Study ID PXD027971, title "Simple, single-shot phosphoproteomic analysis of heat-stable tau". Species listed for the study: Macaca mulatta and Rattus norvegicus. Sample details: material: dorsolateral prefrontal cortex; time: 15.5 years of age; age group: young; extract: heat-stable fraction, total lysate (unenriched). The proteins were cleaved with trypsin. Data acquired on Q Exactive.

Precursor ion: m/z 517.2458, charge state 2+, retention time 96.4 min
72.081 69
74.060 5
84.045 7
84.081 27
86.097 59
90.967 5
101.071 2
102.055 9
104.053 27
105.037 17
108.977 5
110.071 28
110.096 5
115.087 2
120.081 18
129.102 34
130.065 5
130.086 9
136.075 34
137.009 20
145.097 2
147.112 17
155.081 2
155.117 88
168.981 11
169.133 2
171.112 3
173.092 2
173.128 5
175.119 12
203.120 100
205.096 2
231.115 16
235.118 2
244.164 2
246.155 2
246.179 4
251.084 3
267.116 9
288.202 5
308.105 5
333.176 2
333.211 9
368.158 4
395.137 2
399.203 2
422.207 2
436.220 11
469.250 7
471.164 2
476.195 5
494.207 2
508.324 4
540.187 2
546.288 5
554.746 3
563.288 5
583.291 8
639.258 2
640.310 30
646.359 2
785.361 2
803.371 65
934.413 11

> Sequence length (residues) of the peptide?
The peptide is 9 residues long.

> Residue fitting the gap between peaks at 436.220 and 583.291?
The separation is 147.071, consistent with phenylalanine (F) at residue mass 147.068.

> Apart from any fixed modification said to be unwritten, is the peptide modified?
None to report.

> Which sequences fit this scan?
VMYGFCSVK
ID confidence: confident, 99%

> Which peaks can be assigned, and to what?
  72.081 immonium V
  84.081 immonium K-NH3
  104.053 immonium M
  120.081 immonium F
  129.102 y1-H2O+
  130.086 y1-NH3+
  136.075 immonium Y
  147.112 y1+
  203.120 a2+
  205.096 int(GF)
  231.115 b2+
  246.179 y2+
  251.084 int(FC)
  308.105 int(GFC)
  333.211 y3+
  368.158 int(YGF)
  395.137 int(GFCS)
  436.220 y4+
  471.164 int(YGFC)
  583.291 y5+
  640.310 y6+
  785.361 y7-H2O+
  803.371 y7+
  934.413 y8+

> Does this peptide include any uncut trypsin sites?
No missed cleavages.

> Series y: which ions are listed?
y1, y2, y3, y4, y5, y6, y7 and y8.

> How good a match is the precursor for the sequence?
The error is -0.2 ppm relative to the theoretical m/z of 517.2459.

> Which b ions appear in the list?
b2.